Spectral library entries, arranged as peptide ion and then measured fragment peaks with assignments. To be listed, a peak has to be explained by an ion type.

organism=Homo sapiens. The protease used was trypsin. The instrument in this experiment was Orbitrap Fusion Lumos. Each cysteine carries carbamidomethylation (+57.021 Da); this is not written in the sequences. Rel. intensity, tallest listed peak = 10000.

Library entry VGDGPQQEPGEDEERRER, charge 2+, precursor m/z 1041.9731
175.118 ... 2564 y1
304.162 ... 434 y2
460.260 ... 476 y3
571.290 ... 486 EERR internal
616.360 ... 989 y4
636.803 ... 798 y10^2
793.344 ... 532 b8-H2O
811.359 ... 1279 b8
856.437 ... 403 y6-H2O
857.443 ... 408 y6-H2O+i
874.443 ... 1668 y6
897.410 ... 2209 y15-H2O^2
897.909 ... 4222 y15-NH3^2
906.415 ... 6779 y15^2
954.918 ... 1552 b17^2
955.421 ... 2043 y16-NH3^2
963.924 ... 2284 y16^2
964.423 ... 3091 y16^2+i
1032.966 ... 5685 p-H2O^2
1033.466 ... 10000 p-NH3^2
1094.473 ... 408 b11
1209.502 ... 500 b12
1255.559 ... 456 y10-NH3
1272.595 ... 728 y10
Estimated probability: 99%

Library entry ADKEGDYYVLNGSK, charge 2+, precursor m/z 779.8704
136.075 ... 3948 Imm-Y
147.112 ... 2855 y1
244.129 ... 3069 DK internal
291.166 ... 2687 y3
315.163 ... 1934 b3
388.180 ... 1833 y4-NH3
405.209 ... 6347 y4
426.200 ... 4438 b4-H2O
444.207 ... 6535 b4
499.184 ... 1849 GDYY internal
518.291 ... 10000 y5
598.244 ... 2671 b6-H2O
617.359 ... 4689 y6
678.334 ... 2392 y12-NH3^2
686.832 ... 3613 y12^2
943.491 ... 4649 y8
1058.505 ... 1939 y9
1115.534 ... 9909 y10
1244.575 ... 8559 y11
Estimated probability: 99%